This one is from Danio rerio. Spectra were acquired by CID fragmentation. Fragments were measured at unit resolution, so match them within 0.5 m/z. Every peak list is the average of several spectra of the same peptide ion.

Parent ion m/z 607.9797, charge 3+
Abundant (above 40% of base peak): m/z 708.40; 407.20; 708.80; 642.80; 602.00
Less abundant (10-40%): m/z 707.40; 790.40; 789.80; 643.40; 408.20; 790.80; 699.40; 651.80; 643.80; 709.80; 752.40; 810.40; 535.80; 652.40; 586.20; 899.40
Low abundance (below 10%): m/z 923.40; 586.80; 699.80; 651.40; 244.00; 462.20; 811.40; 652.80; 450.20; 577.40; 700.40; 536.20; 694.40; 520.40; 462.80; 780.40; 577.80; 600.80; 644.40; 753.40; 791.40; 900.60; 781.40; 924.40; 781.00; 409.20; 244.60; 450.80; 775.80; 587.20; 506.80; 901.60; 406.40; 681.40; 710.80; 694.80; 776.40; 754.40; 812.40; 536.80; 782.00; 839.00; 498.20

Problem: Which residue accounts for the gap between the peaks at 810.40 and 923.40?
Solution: The peaks are 113.00 apart, matching leucine or isoleucine (L/I) with residue mass 113.08.

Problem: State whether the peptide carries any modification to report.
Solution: No, there is none to report.

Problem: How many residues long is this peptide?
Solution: The peptide has 15 residues.

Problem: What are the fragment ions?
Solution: y(3) at 407.20, y(3) M+1 at 408.20, y(7)(2+) at 450.20, b(8)(2+) at 462.20, y(8)(2+) at 506.80, y(4) at 520.40, b(9)(2+) at 535.80, b(10)(2+) at 586.20, precursor-H2O(3+) at 602.00, b(11)-H2O(2+) at 642.80, y(5) at 651.40, b(11)(2+) at 651.80, b(6) at 681.40, b(12)-H2O(2+) at 699.40, b(12)(2+) at 708.40, y(6) at 752.40, y(6) M+1 at 753.40, b(13)(2+) at 789.80, b(7) at 810.40, b(7) M+1 at 811.40, y(7) at 899.40, y(7) M+1 at 900.60, b(8) at 923.40, b(8) M+1 at 924.40

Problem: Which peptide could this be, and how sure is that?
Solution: HGIFPEEIFTMLYPK (99%)